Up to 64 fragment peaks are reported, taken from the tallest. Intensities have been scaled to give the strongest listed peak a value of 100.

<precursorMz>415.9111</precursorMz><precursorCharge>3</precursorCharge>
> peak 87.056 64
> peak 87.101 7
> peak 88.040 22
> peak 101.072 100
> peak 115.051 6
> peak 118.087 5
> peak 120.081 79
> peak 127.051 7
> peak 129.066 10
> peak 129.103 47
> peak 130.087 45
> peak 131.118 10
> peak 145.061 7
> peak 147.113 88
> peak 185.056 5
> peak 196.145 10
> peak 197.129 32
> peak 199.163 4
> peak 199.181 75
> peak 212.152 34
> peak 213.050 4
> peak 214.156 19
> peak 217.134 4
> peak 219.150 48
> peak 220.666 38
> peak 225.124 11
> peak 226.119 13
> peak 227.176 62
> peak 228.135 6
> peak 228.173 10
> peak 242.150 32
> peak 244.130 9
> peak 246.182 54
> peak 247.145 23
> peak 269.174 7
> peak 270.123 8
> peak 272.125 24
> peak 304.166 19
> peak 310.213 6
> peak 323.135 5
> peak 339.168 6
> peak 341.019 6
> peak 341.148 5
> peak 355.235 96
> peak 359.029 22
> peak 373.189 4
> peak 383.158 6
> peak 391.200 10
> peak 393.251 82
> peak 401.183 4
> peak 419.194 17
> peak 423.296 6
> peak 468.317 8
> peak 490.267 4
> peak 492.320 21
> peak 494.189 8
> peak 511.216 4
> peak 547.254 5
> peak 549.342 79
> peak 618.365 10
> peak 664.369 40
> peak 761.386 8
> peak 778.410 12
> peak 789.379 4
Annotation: 87.056 (immonium N), 101.072 (immonium Q), 120.081 (immonium F), 129.103 (y1-H2O), 130.087 (y1-NH3), 147.113 (y1), 197.129 (y3(2+)), 199.181 (a2), 214.156 (int(LQ-CO)), 219.150 (int(VF-CO)), 227.176 (b2), 228.135 (int(IN)), 228.173 (y2-H2O), 242.150 (int(LQ)), 246.182 (y2), 247.145 (int(VF)), 272.125 (int(N[Deamidated]GV)), 304.166 (int(GVF)), 355.235 (b3), 393.251 (y3), 419.194 (int(N[Deamidated]GVF)), 468.317 (b4), 492.320 (y4), 549.342 (y5), 664.369 (y6), 761.386 (y7-NH3), 778.410 (y7)
Likeliest peptide: LLQINN[Deamidated]GVFVK, probability 99%
Modified residues: deamidation on N6 | Explained intensity: 78% | Protein match: 60S ribosomal protein L7 (FUG_LOCUS477604, A0A4E9EIP7) | Position in protein: 155-165 | Organism: Gibberella zeae | Neutral mass: 1244.711 Da | Residues whose order the peaks leave open: none

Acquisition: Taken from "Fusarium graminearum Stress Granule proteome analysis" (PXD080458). The sample was obtained from Fusarium graminearum. Recorded for this sample: extract: stress granule-enriched fraction. Proteins were proteolysed with trypsin. The peptides were measured on Q Exactive.